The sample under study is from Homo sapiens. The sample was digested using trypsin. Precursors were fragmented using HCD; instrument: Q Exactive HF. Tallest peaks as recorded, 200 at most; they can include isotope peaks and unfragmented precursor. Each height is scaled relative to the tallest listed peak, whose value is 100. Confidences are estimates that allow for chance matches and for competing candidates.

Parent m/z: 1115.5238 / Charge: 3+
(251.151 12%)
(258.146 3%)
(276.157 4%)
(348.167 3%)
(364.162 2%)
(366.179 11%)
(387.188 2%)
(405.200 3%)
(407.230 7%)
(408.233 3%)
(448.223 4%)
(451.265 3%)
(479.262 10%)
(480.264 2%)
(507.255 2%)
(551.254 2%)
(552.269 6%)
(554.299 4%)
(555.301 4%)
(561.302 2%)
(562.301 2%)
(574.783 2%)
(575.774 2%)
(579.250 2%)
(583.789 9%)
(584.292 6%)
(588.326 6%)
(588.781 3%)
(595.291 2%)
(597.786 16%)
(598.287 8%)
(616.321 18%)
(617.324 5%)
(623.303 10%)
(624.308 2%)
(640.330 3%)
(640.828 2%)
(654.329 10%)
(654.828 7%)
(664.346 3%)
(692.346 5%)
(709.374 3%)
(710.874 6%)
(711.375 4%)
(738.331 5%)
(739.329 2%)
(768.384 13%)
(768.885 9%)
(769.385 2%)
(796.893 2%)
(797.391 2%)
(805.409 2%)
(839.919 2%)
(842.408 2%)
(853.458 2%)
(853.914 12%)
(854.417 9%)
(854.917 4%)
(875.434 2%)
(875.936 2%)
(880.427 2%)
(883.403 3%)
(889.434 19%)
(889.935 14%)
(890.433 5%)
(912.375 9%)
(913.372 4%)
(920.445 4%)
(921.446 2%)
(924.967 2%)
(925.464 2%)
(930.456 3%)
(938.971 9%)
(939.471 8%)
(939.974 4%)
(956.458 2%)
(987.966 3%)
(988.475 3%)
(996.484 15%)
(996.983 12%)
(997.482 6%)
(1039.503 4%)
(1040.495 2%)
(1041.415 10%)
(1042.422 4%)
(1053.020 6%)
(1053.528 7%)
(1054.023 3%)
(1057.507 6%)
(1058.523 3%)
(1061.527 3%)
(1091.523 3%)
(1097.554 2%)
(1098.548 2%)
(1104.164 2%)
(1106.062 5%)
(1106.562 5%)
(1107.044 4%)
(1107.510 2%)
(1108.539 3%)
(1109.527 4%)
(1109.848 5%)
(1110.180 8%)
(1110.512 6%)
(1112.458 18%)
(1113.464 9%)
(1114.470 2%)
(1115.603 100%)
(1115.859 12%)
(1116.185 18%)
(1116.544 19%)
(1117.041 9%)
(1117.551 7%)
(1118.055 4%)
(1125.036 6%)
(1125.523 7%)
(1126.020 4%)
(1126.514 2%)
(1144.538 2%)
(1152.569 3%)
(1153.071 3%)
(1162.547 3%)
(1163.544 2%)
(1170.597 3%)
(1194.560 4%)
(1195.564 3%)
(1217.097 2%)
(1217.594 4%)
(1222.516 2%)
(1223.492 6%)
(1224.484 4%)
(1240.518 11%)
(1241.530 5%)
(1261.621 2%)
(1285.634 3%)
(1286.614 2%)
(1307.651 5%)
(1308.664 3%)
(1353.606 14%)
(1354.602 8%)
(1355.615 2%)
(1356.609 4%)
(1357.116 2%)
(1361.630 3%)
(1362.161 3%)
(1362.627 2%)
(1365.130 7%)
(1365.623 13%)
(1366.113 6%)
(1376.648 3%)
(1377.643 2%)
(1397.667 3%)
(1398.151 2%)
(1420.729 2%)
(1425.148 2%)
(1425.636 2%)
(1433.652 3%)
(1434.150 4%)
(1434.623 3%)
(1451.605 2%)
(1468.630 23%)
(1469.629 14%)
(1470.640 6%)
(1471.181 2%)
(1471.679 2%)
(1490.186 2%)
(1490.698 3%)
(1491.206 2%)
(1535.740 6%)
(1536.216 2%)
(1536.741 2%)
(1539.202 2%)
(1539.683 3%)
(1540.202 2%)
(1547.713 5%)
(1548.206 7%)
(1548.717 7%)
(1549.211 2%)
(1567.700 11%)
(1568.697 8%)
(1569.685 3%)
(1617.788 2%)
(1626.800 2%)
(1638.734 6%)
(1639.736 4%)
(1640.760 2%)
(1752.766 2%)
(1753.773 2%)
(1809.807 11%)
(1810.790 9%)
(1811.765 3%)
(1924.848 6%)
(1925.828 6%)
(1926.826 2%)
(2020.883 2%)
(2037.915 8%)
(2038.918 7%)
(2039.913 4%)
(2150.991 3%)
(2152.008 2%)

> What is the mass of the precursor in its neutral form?
Taking the proton mass 1.00728 off the m/z and then multiplying by 3 gives 3343.550 Da.

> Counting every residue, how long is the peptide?
Residue count: 29.

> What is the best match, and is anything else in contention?
HIDIHPENTHILDGNAVDLQAEC[Propionamide]DAFEEK [fairly high, 90%]

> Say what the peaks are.
y2: 276.157
y3: 405.200
y4: 552.269
y5: 623.303
y6: 738.331
y7: 912.375
y8: 1041.415
y9: 1112.458
y10: 1240.518
y11: 1353.606
y12: 1468.630
y13: 1567.700
y14: 1638.734
y15: 1752.766
y16: 1809.807
y17: 1924.848
y18: 2037.915
y19: 2150.991
y20 2+: 1144.538
y24 2+: 1365.130
y25 2+: 1433.652
y26 2+: 1490.186
y27 2+: 1547.713
b2: 251.151
b3: 366.179
b4: 479.262
b5: 616.321
b7: 842.408
b8: 956.458
b9: 1057.507
b10: 1194.560
b10 2+: 597.786
b11: 1307.651
b11 2+: 654.329
b12: 1420.729
b12 2+: 710.874
b13 2+: 768.384
b14 2+: 796.893
b15 2+: 853.914
b16 2+: 889.434
b17 2+: 938.971
b18 2+: 996.484
b19 2+: 1053.020
b21 2+: 1152.569
b22 2+: 1217.097
b24 2+: 1361.630
y2-H2O: 258.146
y3-H2O: 387.188
y10-H2O: 1222.516
y10-NH3: 1223.492
y12-NH3: 1451.605
y18-NH3: 2020.883
y24-NH3 2+: 1356.609
y25-NH3 2+: 1425.148
y27-NH3 2+: 1539.202
b3-H2O: 348.167
b9-H2O: 1039.503
b10-H2O 2+: 588.781
b16-H2O 2+: 880.427
b17-NH3 2+: 930.456
b18-NH3 2+: 987.966
b20-NH3 2+: 1108.539
a4: 451.265
a5: 588.326
prec-H2O 3+: 1109.527
internal HPE: 364.162
internal PENTH: 579.250
b4 M+1: 480.264
b10 2+ M+1: 598.287
b5 M+1: 617.324
y5 M+1: 624.308
b11 2+ M+1: 654.828
b12 2+ M+1: 711.375
y6 M+1: 739.329
b13 2+ M+1: 768.885
b13 2+ M+2: 769.385
b14 2+ M+1: 797.391
b15 2+ M+1: 854.417
b15 2+ M+2: 854.917
b16 2+ M+1: 889.935
b16 2+ M+2: 890.433
y7 M+1: 913.372
b17 2+ M+1: 939.471
b17 2+ M+2: 939.974
b18-NH3 2+ M+1: 988.475
b18 2+ M+1: 996.983
b18 2+ M+2: 997.482
y8 M+1: 1042.422
b19 2+ M+1: 1053.528
b19 2+ M+2: 1054.023
y9 M+1: 1113.464
y9 M+2: 1114.470
b21 2+ M+1: 1153.071
b10 M+1: 1195.564
b22 2+ M+1: 1217.594
y10 M+1: 1241.530
b11 M+1: 1308.664
y11 M+1: 1354.602
y11 M+2: 1355.615
y24-NH3 2+ M+1: 1357.116
y24 2+ M+1: 1365.623
y24 2+ M+2: 1366.113
y25 2+ M+1: 1434.150
y12 M+1: 1469.629
y12 M+2: 1470.640
y26 2+ M+1: 1490.698
y26 2+ M+2: 1491.206
y27 2+ M+1: 1548.206
y27 2+ M+2: 1548.717
y27 2+ M+3: 1549.211
y13 M+1: 1568.697
y14 M+1: 1639.736
y15 M+1: 1753.773
y18 M+1: 2038.918
y18 M+2: 2039.913
y19 M+1: 2152.008

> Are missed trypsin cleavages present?
Missed sites: 0.